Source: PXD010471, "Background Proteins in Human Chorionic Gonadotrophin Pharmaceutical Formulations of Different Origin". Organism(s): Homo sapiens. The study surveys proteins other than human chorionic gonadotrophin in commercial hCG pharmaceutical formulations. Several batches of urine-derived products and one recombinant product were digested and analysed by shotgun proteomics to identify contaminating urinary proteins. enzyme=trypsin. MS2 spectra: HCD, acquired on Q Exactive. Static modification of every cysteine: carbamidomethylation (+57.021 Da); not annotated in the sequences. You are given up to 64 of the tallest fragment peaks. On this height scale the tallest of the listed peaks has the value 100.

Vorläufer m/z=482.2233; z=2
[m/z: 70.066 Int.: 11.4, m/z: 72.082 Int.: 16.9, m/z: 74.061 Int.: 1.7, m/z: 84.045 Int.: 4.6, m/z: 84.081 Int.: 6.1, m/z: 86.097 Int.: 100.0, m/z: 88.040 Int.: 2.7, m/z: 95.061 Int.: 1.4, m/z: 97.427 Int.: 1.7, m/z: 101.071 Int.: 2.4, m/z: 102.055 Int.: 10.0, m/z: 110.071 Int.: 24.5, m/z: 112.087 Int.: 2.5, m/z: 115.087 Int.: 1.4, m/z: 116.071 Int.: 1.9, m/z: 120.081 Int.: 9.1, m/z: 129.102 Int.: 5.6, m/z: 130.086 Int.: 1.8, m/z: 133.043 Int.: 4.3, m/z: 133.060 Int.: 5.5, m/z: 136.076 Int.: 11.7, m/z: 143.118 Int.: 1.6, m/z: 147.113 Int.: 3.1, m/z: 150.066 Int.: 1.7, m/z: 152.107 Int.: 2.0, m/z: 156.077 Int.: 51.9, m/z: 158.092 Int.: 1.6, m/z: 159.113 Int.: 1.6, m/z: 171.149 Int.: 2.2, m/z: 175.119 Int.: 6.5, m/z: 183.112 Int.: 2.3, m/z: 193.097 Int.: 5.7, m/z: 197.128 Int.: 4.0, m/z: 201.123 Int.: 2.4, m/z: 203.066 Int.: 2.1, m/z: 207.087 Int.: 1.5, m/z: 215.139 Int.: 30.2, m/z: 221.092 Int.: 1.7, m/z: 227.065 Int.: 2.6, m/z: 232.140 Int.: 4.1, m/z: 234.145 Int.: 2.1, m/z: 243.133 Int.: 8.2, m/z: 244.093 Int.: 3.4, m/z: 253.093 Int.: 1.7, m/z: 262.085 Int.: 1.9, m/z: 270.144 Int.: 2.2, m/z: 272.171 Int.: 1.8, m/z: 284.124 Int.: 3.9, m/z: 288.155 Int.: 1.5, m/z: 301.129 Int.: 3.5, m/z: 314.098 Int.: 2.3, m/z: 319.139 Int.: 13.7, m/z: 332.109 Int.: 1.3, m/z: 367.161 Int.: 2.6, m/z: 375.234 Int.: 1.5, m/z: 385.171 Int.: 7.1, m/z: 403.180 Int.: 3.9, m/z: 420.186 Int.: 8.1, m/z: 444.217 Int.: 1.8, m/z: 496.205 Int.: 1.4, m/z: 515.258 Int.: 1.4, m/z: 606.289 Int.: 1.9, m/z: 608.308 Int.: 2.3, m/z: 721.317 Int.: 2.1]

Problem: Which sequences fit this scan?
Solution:
- LEDSVTYH | 95%

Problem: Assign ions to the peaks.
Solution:
86.097 → imm(L/I)
156.077 → y1
215.139 → a2
110.071 → imm(H)
72.082 → imm(V)
319.139 → y2
136.076 → imm(Y)
102.055 → imm(E)
243.133 → b2
420.186 → y3
84.045 → imm(E-H2O)
403.180 → internal DSVT
301.129 → y2-H2O
88.040 → imm(D)
201.123 → internal VT
183.112 → internal VT-H2O
314.098 → internal EDS-H2O
270.144 → internal SVT-H2O
721.317 → y6
203.066 → internal DS
606.289 → y5
74.061 → imm(T)
288.155 → internal SVT
332.109 → internal EDS

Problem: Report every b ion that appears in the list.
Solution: b2.

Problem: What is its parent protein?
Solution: Complement factor B (CFB, P00751), residues 183 to 190.

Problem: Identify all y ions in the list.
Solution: y1, y2, y3, y5 and y6.